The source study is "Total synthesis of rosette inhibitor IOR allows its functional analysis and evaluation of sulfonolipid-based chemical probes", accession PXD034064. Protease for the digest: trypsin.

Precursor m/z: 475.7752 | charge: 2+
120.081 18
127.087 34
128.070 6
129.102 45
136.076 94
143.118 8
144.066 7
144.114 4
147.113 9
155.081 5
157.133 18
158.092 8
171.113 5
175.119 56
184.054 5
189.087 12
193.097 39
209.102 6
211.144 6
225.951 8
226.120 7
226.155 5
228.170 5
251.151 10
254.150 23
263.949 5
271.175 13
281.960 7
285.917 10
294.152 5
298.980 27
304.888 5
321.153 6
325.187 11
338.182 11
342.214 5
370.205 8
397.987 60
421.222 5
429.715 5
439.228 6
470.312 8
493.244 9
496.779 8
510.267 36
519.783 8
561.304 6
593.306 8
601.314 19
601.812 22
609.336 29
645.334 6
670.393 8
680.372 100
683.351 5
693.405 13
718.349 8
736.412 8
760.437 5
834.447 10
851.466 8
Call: VK(carb)AVATYR, probability 90%
Chemical formula: C42H71N13O12
Monoisotopic mass: 949.5345 Da
Precursor error: +1.4 ppm
Cleavages seen: 7 of 7
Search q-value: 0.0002
Organism: Salpingoeca rosetta
Neutral mass: 949.536 Da
Order not shown by the fragments: none
Peaks accounted for: 175.119 is y1; 338.182 is y2; 439.228 is y3; 510.267 is y4; 609.336 is y5; 680.372 is y6; 851.466 is y7; 271.175 is b2; 342.214 is b3; 158.092 is y1-NH3; 321.153 is y2-NH3; 421.222 is y3-H2O; 493.244 is y4-NH3; 834.447 is y7-NH3; 254.150 is b2-NH3; 325.187 is b3-NH3; 143.118 is int(AV-CO); 171.113 is int(AV); 136.076 is Imm-Y